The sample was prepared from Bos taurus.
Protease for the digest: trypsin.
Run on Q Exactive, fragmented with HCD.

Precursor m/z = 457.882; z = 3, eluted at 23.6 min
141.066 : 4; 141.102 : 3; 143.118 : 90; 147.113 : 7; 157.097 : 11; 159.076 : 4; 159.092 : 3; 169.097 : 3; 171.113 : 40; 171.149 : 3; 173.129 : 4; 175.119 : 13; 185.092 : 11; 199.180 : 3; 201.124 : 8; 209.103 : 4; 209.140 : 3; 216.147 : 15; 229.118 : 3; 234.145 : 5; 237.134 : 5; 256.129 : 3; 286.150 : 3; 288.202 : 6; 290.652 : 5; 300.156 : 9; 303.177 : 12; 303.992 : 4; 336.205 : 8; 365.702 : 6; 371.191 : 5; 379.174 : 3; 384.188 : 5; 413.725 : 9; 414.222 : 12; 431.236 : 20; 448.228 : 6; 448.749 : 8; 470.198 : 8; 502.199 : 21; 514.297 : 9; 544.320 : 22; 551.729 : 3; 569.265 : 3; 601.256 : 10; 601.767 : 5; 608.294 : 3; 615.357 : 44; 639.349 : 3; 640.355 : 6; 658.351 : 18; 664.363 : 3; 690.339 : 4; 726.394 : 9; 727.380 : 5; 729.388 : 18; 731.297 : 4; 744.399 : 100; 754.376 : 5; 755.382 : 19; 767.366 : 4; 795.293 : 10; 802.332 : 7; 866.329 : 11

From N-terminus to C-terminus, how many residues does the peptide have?
The peptide has 13 residues.

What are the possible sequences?
AVVVHAGEDDM[+15.9949]GR
Confidence in the match: almost certain, 99%

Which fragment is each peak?
a2: 143.118
b2: 171.113
y1: 175.119
int(VVH): 336.205
y3: 379.174
y9-CH4SO^2: 470.198
y9^2: 502.199
y10^2: 551.729
y7-CH4SO: 731.297
y7: 795.293
y8-CH4SO: 802.332
y8: 866.329